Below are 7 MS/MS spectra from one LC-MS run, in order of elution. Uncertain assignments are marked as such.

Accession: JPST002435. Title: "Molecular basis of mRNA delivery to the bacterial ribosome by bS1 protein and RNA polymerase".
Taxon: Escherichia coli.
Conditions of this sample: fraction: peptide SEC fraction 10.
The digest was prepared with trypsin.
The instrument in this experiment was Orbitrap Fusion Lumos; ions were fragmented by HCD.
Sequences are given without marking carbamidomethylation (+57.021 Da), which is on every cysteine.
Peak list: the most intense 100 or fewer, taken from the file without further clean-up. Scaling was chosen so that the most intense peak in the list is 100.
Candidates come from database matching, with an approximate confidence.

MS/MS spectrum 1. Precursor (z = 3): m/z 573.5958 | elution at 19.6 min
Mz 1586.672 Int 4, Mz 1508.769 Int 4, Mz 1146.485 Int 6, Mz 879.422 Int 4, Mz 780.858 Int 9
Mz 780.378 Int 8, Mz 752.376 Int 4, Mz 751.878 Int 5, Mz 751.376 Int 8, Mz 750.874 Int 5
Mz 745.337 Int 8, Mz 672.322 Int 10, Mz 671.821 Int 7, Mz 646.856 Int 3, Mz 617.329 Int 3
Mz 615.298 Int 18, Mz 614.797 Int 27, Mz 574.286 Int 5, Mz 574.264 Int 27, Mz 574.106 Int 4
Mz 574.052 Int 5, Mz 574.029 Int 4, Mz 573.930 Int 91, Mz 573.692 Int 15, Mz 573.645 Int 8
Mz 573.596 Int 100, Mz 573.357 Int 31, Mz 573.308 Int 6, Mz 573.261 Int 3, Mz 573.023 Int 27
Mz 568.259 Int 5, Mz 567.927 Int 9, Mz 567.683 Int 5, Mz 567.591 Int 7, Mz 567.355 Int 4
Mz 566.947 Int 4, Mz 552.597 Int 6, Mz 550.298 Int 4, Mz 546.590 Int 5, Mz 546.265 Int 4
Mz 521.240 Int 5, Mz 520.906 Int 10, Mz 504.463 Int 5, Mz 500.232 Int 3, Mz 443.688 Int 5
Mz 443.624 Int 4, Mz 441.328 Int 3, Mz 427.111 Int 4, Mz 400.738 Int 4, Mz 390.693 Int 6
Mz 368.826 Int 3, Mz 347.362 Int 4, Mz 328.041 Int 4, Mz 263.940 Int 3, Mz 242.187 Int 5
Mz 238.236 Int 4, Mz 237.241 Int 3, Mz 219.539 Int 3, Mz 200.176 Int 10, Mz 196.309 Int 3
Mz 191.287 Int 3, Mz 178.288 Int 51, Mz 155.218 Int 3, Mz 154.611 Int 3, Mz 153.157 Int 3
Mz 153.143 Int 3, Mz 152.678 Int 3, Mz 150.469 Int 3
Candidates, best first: {"GTAM[Oxidation]NPVDHPHGGGE[Methyl]GR": "35%"}
Fragment assignments:
| m/z | ion |
|---|---|
| 546.265 | y6 |
| 780.378 | y8 |
| 390.693 | y8^2+ |
| 614.797 | y12^2+ |
| 671.821 | y13^2+ |
| 745.337 | y14^2+ |
| 780.858 | y15^2+ |
| 520.906 | y15^3+ |
| 567.591 | parent-H2O^3+ |
| 567.927 | parent-NH3^3+ |
| 573.596 | parent^3+ |
| 521.240 | y15^3+ 13C |
| 568.259 | parent-NH3^3+ 13C |
| 573.930 | parent^3+ 13C |
| 615.298 | y12^2+ 13C |
| 672.322 | y13^2+ 13C |

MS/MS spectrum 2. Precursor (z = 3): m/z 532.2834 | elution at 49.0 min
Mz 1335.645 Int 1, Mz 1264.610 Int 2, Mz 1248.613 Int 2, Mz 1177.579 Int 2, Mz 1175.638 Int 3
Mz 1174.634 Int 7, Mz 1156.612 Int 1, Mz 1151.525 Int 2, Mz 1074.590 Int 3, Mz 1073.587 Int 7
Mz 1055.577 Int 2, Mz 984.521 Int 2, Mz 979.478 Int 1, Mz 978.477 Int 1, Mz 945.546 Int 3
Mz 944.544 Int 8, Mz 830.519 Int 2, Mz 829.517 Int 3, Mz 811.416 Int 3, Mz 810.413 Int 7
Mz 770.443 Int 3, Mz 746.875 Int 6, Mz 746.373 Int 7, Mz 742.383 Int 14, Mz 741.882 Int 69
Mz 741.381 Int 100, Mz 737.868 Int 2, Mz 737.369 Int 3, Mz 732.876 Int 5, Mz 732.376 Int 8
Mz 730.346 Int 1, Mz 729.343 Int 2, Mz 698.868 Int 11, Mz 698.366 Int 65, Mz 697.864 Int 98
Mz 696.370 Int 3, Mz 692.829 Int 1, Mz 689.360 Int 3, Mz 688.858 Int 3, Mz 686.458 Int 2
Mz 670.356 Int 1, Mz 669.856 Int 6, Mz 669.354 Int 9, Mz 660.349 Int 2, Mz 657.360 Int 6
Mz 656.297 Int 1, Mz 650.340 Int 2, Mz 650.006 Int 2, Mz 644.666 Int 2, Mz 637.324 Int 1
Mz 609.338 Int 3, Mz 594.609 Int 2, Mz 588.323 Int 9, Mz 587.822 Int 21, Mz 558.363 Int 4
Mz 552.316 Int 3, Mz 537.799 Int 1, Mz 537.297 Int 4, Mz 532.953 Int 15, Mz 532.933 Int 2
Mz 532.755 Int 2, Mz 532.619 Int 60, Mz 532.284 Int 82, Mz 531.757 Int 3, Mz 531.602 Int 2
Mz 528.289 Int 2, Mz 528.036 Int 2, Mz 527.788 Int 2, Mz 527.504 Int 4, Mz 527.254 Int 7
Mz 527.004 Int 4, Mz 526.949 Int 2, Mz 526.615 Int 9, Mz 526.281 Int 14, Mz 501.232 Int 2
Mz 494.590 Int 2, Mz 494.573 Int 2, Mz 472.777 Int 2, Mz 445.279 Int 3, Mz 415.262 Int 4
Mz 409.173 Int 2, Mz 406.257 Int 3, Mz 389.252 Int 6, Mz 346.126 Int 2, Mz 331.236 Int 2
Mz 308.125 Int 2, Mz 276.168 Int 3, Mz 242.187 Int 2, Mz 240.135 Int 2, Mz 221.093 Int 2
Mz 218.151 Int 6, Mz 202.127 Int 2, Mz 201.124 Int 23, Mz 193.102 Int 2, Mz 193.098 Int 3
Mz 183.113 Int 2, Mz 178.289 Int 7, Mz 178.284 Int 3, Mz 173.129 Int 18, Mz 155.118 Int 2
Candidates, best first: {"LSGYTEDE[Methyl]KLNIAK": "90%"}
Error: +2.1 ppm | Bonds covered: 12 of 13 | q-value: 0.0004 | Order taken from the database: A13-K14
Fragment assignments:
| m/z | ion |
|---|---|
| 218.151 | y2 |
| 331.236 | y3 |
| 445.279 | y4 |
| 558.363 | y5 |
| 686.458 | y6 |
| 829.517 | y7 |
| 415.262 | y7^2+ |
| 944.544 | y8 |
| 472.777 | y8^2+ |
| 1073.587 | y9 |
| 537.297 | y9^2+ |
| 1174.634 | y10 |
| 587.822 | y10^2+ |
| 669.354 | y11^2+ |
| 697.864 | y12^2+ |
| 741.381 | y13^2+ |
| 494.590 | y13^3+ |
| 201.124 | b2 |
| 1264.610 | b11 |
| 406.257 | y7-H2O^2+ |
| 1055.577 | y9-H2O |
| 528.289 | y9-H2O^2+ |
| 660.349 | y11-H2O^2+ |
| 688.858 | y12-H2O^2+ |
| 732.376 | y13-H2O^2+ |
| 183.113 | b2-H2O |
| 240.135 | b3-H2O |
| 173.129 | a2 |
| 526.281 | parent-H2O^3+ |
| 532.284 | parent^3+ |
| 193.098 | internal-GY-CO |
| 221.093 | internal-GY |
| 242.187 | internal-KL |
| 308.125 | internal-SGY |
| 346.126 | internal-TED |
| 409.173 | internal-SGYT |
| 202.127 | b2 13C |
| 526.615 | parent-H2O^3+ 13C |
| 526.949 | parent-H2O^3+ 13C2 |
| 532.619 | parent^3+ 13C |
| 532.953 | parent^3+ 13C2 |
| 537.799 | y9^2+ 13C |
| 588.323 | y10^2+ 13C |
| 669.856 | y11^2+ 13C |
| 670.356 | y11^2+ 13C2 |
| 689.360 | y12-H2O^2+ 13C |
| 698.366 | y12^2+ 13C |
| 698.868 | y12^2+ 13C2 |
| 732.876 | y13-H2O^2+ 13C |
| 741.882 | y13^2+ 13C |
| 742.383 | y13^2+ 13C2 |
| 830.519 | y7 13C |
| 945.546 | y8 13C |
| 1074.590 | y9 13C |
| 1175.638 | y10 13C |

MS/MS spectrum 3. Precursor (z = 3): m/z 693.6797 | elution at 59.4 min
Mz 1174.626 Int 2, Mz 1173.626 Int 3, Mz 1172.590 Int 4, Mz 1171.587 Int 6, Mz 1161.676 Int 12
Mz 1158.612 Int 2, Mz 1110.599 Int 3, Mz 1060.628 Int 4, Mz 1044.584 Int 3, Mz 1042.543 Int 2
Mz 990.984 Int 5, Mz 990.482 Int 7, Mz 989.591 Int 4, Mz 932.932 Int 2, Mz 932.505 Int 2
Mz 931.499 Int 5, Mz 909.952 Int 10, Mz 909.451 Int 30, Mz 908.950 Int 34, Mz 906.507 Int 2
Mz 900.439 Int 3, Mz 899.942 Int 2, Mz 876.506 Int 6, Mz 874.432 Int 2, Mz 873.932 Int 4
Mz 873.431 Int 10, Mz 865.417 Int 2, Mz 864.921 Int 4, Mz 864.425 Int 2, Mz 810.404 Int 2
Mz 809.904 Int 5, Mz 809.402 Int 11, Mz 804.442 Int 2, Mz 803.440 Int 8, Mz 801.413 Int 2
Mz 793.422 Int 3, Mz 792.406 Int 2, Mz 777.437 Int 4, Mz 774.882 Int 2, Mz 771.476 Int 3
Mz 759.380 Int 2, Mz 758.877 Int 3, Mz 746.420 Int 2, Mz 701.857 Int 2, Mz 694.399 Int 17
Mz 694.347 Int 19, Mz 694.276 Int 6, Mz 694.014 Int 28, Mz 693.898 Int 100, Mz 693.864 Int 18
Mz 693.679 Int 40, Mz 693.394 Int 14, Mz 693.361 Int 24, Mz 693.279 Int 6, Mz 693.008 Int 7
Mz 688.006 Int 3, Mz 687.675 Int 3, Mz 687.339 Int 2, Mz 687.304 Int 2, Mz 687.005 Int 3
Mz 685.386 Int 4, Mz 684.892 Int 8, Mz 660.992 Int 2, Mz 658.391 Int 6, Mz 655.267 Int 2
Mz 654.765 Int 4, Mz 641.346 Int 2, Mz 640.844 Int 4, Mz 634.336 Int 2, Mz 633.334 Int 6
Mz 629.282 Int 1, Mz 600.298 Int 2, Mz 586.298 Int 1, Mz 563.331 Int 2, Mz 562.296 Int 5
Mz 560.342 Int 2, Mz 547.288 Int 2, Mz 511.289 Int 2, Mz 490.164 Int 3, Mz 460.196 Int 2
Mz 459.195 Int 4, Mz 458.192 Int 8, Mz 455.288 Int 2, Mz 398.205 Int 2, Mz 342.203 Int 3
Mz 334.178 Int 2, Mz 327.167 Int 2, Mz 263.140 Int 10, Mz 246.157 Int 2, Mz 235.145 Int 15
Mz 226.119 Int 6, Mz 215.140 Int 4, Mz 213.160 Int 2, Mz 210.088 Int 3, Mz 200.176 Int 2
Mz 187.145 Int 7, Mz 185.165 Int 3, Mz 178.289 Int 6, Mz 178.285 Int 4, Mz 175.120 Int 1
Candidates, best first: {"VYAQTNEYGFLETPYRK": "99%"}
Error: +3.1 ppm | Bonds covered: 10 of 16 | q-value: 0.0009 | Cleavage: one end was not made by the enzyme | Order taken from the database: E7-Y8, G9-F10, E12-T13, P14-K17
Fragment assignments:
| m/z | ion |
|---|---|
| 563.331 | y4 |
| 793.422 | y6 |
| 906.507 | y7 |
| 1110.599 | y9 |
| 701.857 | y11^2+ |
| 758.877 | y12^2+ |
| 809.402 | y13^2+ |
| 873.431 | y14^2+ |
| 908.950 | y15^2+ |
| 990.482 | y16^2+ |
| 263.140 | b2 |
| 334.178 | b3 |
| 547.288 | y9-NH3^2+ |
| 864.425 | y14-H2O^2+ |
| 864.921 | y14-NH3^2+ |
| 899.942 | y15-H2O^2+ |
| 900.439 | y15-NH3^2+ |
| 235.145 | a2 |
| 687.675 | parent-H2O^3+ |
| 693.679 | parent^3+ |
| 688.006 | parent-H2O^3+ 13C |
| 694.014 | parent^3+ 13C |
| 694.347 | parent^3+ 13C2 |
| 759.380 | y12^2+ 13C |
| 809.904 | y13^2+ 13C |
| 810.404 | y13^2+ 13C2 |
| 865.417 | y14-NH3^2+ 13C |
| 873.932 | y14^2+ 13C |
| 874.432 | y14^2+ 13C2 |
| 909.451 | y15^2+ 13C |
| 909.952 | y15^2+ 13C2 |
| 990.984 | y16^2+ 13C |

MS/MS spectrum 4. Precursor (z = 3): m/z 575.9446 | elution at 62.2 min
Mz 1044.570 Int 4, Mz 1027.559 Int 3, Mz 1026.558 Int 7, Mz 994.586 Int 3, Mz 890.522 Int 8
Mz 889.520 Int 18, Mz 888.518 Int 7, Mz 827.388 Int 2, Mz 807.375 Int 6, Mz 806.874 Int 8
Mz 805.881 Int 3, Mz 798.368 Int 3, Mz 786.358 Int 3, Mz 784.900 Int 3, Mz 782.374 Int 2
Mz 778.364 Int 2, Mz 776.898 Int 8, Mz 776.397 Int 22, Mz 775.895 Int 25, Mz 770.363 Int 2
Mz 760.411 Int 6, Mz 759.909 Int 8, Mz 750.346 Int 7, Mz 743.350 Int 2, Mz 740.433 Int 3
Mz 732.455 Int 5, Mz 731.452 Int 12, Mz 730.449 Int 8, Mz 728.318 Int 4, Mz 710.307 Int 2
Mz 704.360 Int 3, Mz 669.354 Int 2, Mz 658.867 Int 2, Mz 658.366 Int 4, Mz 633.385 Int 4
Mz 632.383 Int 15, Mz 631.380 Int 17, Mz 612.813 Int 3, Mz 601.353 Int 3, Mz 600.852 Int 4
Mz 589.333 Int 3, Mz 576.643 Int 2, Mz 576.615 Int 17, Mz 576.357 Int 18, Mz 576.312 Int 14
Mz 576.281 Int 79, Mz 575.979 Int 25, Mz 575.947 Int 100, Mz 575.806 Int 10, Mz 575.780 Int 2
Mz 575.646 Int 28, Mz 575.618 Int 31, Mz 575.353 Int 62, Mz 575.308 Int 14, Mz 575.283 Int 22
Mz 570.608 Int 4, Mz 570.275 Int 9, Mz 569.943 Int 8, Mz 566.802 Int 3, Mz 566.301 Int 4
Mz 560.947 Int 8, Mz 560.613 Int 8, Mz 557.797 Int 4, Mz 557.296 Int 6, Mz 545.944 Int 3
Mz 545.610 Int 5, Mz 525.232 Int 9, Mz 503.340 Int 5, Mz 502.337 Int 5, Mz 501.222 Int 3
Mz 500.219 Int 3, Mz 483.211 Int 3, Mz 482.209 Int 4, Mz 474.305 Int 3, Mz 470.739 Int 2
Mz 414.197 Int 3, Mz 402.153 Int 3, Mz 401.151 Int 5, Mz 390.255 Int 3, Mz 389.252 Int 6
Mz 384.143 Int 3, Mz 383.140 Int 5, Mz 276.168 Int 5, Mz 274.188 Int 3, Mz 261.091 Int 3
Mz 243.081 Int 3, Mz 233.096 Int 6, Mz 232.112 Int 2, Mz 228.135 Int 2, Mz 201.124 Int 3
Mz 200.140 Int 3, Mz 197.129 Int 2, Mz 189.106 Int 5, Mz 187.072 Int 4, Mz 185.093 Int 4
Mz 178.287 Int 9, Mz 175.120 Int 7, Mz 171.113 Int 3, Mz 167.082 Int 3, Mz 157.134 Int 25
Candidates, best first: {"LGAQQCQLVDDSLVR + an aluminium ion in place of three protons (+23.958 Da) (site open)": "90%"}
Fragment assignments:
| m/z | ion |
|---|---|
| 175.120 | y1 |
| 274.188 | y2 |
| 474.305 | y4 |
| 589.333 | y5 |
| 728.318 | y6 |
| 827.388 | y7 |
| 414.197 | y7^2+ |
| 470.739 | y8^2+ |
| 778.364 | y13^2+ |
| 806.874 | y14^2+ |
| 171.113 | b2 |
| 786.358 | b7 |
| 710.307 | y6-H2O |
| 569.943 | parent-H2O^3+ |
| 575.947 | parent^3+ |
| 570.275 | parent-H2O^3+ 13C |
| 570.608 | parent-H2O^3+ 13C2 |
| 576.281 | parent^3+ 13C |
| 576.615 | parent^3+ 13C2 |
| 807.375 | y14^2+ 13C |

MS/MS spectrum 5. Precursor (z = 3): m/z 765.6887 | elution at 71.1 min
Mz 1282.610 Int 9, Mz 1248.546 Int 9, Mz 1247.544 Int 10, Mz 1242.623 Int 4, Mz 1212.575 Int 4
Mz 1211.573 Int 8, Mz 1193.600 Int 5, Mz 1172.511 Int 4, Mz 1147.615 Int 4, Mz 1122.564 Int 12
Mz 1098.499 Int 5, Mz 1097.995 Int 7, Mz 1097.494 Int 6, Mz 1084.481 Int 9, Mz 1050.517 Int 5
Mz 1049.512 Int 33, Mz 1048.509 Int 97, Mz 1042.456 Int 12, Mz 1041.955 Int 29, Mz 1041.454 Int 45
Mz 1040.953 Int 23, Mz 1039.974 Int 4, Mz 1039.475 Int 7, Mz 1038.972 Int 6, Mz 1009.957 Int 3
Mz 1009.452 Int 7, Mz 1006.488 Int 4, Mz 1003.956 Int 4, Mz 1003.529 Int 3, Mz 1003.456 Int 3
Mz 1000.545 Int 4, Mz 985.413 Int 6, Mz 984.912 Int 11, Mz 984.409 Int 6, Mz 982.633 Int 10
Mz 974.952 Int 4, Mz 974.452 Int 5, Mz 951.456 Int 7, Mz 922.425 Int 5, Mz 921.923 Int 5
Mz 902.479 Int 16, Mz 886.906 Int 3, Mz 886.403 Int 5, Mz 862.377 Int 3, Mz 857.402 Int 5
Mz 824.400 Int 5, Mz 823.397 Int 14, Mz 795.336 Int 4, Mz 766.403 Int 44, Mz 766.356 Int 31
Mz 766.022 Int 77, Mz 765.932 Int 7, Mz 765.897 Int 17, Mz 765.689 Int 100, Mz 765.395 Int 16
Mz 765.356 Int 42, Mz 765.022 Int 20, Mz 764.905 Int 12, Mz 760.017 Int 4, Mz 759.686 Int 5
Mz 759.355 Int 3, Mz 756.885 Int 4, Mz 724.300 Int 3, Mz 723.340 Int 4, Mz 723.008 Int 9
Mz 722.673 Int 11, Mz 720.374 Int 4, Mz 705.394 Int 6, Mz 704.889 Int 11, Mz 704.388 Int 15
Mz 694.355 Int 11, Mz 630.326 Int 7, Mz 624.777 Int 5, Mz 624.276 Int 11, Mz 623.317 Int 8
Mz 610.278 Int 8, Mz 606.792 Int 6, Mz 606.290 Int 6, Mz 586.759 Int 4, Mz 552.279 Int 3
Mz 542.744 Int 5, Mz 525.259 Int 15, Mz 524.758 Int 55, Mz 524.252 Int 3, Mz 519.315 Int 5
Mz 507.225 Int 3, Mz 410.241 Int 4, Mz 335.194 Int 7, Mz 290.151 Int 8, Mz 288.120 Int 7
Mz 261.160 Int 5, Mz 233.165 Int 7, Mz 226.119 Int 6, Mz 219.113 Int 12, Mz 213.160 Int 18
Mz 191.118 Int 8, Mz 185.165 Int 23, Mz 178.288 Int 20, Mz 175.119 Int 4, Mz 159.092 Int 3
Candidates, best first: not identified

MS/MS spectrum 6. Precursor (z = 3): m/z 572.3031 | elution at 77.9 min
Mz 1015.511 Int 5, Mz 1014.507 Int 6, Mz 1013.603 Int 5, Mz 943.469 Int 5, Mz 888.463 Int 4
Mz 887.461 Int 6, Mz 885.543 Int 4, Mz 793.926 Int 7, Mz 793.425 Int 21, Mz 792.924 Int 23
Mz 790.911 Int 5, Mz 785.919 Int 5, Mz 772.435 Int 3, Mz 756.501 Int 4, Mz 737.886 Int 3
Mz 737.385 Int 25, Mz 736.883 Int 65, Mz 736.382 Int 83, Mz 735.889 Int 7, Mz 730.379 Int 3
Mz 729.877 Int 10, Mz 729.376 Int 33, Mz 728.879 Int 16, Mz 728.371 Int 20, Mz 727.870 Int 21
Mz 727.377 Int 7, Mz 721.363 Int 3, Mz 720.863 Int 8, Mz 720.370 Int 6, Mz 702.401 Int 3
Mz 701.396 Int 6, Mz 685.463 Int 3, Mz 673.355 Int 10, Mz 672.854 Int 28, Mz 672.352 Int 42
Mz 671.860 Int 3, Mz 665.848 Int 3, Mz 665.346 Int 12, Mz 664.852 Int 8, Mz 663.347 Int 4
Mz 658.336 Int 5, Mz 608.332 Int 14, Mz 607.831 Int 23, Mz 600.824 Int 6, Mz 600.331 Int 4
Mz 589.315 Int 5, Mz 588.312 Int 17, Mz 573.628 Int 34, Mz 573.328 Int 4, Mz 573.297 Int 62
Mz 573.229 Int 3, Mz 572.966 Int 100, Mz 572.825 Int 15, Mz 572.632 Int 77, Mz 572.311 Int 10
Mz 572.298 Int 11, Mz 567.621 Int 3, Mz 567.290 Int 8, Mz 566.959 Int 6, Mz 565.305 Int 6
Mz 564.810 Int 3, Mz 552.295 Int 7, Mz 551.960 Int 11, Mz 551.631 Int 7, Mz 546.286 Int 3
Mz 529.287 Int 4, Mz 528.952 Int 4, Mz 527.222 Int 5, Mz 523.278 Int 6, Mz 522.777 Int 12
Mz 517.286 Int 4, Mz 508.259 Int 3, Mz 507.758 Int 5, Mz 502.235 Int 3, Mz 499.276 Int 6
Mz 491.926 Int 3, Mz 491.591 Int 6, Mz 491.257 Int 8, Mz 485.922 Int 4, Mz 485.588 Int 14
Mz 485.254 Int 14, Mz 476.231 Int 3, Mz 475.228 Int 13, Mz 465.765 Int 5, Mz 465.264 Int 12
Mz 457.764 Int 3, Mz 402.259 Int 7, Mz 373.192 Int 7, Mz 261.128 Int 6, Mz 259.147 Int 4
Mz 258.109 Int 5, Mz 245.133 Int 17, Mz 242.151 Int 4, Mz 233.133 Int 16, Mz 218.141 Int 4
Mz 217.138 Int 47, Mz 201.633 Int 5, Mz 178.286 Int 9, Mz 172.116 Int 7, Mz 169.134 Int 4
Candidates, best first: no confident match

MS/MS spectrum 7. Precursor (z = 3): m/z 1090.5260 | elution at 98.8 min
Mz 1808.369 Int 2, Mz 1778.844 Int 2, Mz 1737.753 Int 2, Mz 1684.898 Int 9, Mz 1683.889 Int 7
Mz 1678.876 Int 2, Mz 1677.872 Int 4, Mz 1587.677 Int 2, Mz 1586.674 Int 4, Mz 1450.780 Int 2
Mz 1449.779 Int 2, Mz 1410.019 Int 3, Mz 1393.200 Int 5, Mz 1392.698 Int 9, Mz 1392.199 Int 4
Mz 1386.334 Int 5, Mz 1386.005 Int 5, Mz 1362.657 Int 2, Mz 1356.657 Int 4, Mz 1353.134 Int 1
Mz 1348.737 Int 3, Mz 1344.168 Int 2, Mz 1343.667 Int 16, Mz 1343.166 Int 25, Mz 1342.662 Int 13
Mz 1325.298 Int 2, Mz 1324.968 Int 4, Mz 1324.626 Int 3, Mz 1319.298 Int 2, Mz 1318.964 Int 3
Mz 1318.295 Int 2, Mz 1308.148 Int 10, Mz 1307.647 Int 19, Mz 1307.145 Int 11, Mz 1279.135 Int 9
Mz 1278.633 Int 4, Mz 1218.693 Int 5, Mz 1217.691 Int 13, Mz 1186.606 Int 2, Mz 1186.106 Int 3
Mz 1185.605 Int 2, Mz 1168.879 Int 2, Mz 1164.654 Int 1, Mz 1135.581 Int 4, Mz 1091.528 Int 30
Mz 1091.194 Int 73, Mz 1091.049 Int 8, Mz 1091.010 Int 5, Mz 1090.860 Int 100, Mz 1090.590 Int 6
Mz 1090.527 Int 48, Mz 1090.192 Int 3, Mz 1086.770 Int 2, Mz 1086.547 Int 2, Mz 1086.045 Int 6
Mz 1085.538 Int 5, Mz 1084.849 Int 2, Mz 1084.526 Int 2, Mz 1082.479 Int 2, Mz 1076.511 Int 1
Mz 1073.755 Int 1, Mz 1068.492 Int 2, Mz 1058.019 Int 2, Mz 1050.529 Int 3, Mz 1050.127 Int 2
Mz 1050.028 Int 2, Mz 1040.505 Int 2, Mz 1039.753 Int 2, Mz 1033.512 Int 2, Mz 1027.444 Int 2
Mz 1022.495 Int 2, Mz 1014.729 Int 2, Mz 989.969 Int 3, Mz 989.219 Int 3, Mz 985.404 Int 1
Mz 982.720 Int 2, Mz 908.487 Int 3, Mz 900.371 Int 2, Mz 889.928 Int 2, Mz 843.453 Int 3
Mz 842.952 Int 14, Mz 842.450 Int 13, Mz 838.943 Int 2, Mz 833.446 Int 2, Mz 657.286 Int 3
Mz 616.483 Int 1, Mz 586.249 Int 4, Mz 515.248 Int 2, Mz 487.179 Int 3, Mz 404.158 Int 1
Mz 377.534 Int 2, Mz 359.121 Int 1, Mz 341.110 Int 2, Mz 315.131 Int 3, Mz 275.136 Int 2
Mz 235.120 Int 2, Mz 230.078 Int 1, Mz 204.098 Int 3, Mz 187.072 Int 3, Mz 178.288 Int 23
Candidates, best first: {"GDGEQVAGGETVANWDPHTMPVITE[Methyl]VSGFVR": "80%"}
Fragment assignments:
| m/z | ion |
|---|---|
| 908.487 | y8 |
| 1217.691 | y11 |
| 1348.737 | y12 |
| 1449.779 | y13 |
| 1683.889 | y15 |
| 842.450 | y15^2+ |
| 1050.028 | y18^2+ |
| 1085.538 | y19^2+ |
| 1185.605 | y21^2+ |
| 1278.633 | y23^2+ |
| 1307.145 | y24^2+ |
| 1342.662 | y25^2+ |
| 1392.199 | y26^2+ |
| 230.078 | b3 |
| 359.121 | b4 |
| 487.179 | b5 |
| 586.249 | b6 |
| 657.286 | b7 |
| 900.371 | b10 |
| 1586.674 | b16 |
| 1353.134 | b26^2+ |
| 833.446 | y15-H2O^2+ |
| 341.110 | b4-H2O |
| 1082.479 | b12-H2O |
| 1084.526 | parent-H2O^3+ |
| 1090.527 | parent^3+ |
| 315.131 | internal-GEQ |
| 842.952 | y15^2+ 13C |
| 843.453 | y15^2+ 13C2 |
| 1050.529 | y18^2+ 13C |
| 1086.045 | y19^2+ 13C |
| 1086.547 | y19^2+ 13C2 |
| 1090.860 | parent^3+ 13C |
| 1091.194 | parent^3+ 13C2 |
| 1091.528 | parent^3+ 13C3 |
| 1186.106 | y21^2+ 13C |
| 1186.606 | y21^2+ 13C2 |
| 1218.693 | y11 13C |
| 1279.135 | y23^2+ 13C |
| 1307.647 | y24^2+ 13C |
| 1308.148 | y24^2+ 13C2 |
| 1343.166 | y25^2+ 13C |
| 1343.667 | y25^2+ 13C2 |
| 1344.168 | y25^2+ 13C3 |
| 1392.698 | y26^2+ 13C |
| 1393.200 | y26^2+ 13C2 |
| 1450.780 | y13 13C |
| 1587.677 | b16 13C |
| 1684.898 | y15 13C |